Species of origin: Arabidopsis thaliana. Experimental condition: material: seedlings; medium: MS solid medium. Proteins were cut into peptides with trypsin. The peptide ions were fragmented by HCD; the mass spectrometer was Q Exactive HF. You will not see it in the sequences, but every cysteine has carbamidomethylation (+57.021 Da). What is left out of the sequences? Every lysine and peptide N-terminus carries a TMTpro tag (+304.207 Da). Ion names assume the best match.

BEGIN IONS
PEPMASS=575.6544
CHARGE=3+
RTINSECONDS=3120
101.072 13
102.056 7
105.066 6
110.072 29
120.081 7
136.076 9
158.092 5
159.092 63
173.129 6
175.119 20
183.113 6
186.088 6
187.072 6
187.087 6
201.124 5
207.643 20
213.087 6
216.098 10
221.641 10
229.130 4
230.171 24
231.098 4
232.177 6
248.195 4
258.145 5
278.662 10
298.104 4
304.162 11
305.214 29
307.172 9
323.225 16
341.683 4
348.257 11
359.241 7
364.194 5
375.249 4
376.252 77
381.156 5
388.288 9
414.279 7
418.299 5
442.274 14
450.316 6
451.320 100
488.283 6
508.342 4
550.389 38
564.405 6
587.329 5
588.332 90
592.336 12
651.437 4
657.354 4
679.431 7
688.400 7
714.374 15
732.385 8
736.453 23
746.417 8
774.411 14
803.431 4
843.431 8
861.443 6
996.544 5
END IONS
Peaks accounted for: 451.320 y1 +K, 550.389 y2 +V, 679.431 y3 +E, 736.453 y4 +G, 376.252 b1 +A, 588.332 b3 +PD, 774.411 b4 +W, 861.443 b5 +S, 843.431 b5-H2O, 348.257 a1, 746.417 a4, 158.092 internal QG-CO, 186.088 internal QG, 187.072 internal GE, 213.087 internal PD, 216.098 internal SQ, 101.072 imm Q, 102.056 imm E, 159.092 imm W, 305.214 intact tag
Best hit: APDWSQGEVK [99%]
Mods: only the fixed ones | Precursor mass error: +1.4 ppm | Share of listed intensity explained: 59% | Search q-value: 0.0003 | Species: Arabidopsis thaliana | Observed mass: 1723.941 Da | Residues whose order the peaks leave open: P2-D3